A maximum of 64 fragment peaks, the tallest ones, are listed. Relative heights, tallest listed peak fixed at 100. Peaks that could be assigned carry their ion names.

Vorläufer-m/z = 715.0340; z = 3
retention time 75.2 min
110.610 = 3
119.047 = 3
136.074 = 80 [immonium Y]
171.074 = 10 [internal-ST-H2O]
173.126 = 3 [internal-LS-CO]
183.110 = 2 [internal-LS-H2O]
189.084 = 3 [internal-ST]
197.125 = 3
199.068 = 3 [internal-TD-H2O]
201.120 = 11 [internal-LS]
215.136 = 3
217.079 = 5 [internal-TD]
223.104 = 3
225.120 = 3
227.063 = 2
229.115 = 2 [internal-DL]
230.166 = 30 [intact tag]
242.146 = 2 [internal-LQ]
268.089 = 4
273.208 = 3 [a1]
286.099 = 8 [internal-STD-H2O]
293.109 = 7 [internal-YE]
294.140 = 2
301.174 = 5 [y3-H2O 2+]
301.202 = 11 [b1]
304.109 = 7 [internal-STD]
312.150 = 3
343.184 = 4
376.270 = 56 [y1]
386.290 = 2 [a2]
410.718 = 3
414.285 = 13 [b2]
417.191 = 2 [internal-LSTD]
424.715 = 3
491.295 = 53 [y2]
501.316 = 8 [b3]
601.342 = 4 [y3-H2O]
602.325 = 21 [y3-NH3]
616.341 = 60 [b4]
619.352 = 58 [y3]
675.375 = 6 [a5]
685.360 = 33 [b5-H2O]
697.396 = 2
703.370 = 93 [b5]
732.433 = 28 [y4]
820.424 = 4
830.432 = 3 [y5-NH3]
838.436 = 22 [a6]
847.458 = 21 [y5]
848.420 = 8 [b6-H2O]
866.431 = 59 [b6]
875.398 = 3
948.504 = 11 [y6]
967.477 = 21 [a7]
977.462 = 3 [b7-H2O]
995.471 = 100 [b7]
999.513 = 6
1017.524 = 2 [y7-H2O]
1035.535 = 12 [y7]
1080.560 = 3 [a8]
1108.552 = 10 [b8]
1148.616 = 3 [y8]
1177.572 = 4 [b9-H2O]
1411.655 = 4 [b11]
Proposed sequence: [+229.1629]-ALSDSYELSTDLQDK[+229.1629], 0.99
Elemental formula: C87[13C]8H153N19[15N]2O34
Intensity explained: 94%
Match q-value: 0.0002
Source protein: IQ motif and SEC7 domain-containing protein 2 (Iqsec2, Q5DU25)
Position in protein: 308-322

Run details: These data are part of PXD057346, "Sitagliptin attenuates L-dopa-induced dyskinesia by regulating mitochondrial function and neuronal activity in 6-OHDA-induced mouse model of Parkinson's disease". This sample is of Mus musculus origin. Recorded for this sample: run type: fraction series; material: striatum; mixed conditions: vehicle + L-dopa and sitagliptin + L-dopa; fraction: fraction 09. Proteins were subjected to digestion with trypsin. Instrument and fragmentation method: Orbitrap Exploris 240, HCD.